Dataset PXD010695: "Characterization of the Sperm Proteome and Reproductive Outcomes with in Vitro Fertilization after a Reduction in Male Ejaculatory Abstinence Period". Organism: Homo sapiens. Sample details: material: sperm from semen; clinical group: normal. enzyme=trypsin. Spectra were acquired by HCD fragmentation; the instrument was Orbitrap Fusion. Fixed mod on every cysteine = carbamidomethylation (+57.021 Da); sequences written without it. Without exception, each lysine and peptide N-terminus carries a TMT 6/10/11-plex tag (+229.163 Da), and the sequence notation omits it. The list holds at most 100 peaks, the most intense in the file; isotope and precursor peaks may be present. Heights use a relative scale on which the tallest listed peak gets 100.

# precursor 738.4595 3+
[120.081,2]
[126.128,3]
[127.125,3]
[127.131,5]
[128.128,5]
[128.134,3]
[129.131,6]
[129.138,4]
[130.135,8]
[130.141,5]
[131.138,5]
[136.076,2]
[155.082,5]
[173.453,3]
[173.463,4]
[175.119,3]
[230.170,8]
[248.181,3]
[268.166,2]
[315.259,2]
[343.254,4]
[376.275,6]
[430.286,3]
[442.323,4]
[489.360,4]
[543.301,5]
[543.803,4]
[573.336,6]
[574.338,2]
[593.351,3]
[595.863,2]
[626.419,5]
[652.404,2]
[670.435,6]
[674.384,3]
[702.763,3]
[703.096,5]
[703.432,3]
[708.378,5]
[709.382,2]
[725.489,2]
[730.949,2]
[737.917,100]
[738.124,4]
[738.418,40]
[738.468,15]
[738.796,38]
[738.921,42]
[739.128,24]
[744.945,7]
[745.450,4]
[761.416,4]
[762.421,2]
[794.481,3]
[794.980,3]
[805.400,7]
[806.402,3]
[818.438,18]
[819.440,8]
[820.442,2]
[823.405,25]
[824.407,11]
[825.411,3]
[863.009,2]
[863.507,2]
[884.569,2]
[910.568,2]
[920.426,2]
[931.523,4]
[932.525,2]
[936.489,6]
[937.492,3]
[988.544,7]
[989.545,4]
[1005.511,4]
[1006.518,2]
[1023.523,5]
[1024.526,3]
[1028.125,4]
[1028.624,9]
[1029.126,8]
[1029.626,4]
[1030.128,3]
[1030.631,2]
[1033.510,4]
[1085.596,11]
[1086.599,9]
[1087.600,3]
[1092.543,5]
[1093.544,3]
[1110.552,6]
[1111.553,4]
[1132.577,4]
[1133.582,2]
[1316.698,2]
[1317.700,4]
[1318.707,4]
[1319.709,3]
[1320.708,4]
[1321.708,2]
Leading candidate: VLKDEFLGQVHLK
Estimated probability: 0.99
Molecular formula: C95[13C]12H176N21[15N]3O25
Calculated monoisotopic mass: 2212.3552 Da
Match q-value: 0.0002
Measured neutral mass: 2212.357 Da
Order taken from the database: V1-L2, K3-F6, G8-Q9
Annotated peaks: imm. F at 120.081 | tag reporter at 126.128 | tag reporter at 127.125 | tag reporter at 127.131 | tag reporter at 128.128 | tag reporter at 128.134 | tag reporter at 129.131 | tag reporter at 129.138 | tag reporter at 130.135 | tag reporter at 130.141 | tag reporter at 131.138 | whole tag at 230.170 | y1 at 376.275 | b2 at 442.323 | y2 at 489.360 | b6++ at 595.863 | y3 at 626.419 | b7++ at 652.404 | y4 at 725.489 | b9++ at 744.945 | b9++ M+1 at 745.450 | b10++ at 794.481 | b10++ M+1 at 794.980 | b11++ at 863.009 | b11++ M+1 at 863.507 | y6 at 910.568
Likely also present: LVLDLTQQCR [z=2] - y1 at 175.119 | b4 at 670.435 | y6 at 805.400 | b6 at 884.569 | y7 at 920.426 | y8 at 1033.510 | y9 at 1132.577